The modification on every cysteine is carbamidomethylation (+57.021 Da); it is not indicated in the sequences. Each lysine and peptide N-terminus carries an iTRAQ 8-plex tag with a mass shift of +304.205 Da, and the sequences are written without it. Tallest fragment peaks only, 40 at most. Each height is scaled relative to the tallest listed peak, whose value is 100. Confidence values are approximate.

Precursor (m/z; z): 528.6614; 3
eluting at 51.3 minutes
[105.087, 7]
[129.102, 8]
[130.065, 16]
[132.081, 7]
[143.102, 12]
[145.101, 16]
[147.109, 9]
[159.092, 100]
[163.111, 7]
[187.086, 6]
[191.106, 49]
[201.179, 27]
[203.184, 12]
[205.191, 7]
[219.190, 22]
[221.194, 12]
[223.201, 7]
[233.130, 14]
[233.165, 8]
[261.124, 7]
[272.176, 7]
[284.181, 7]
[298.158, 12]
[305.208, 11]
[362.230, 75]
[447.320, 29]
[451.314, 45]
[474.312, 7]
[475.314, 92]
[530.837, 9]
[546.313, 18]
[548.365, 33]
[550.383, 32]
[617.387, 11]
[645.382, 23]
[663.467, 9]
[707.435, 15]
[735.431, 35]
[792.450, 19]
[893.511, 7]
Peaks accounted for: 159.092: Imm-W, 261.124: int. PY, 305.208: cleaved tag, 362.230: b1, 447.320: a2, 451.314: y1, 475.314: b2, 550.383: y2, 663.467: y3, 707.435: a4, 735.431: b4
Likeliest peptide: GIPYWIVK, 99%
Mods: only the fixed ones; Precursor mass error: -4.6 ppm; Cleavages seen: 6 of 7; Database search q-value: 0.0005

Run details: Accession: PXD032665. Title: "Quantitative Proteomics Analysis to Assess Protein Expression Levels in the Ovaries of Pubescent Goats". In terms of species, the sample is from Capra hircus. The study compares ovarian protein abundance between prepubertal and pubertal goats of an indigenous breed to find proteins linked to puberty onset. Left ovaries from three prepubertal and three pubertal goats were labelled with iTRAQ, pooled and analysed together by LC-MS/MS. The sample: strain: Anhui white goat; material: ovary; itraq mix: prepubertal and pubertal ovaries. The peptides result from digestion with trypsin. Instrument | Q Exactive HF.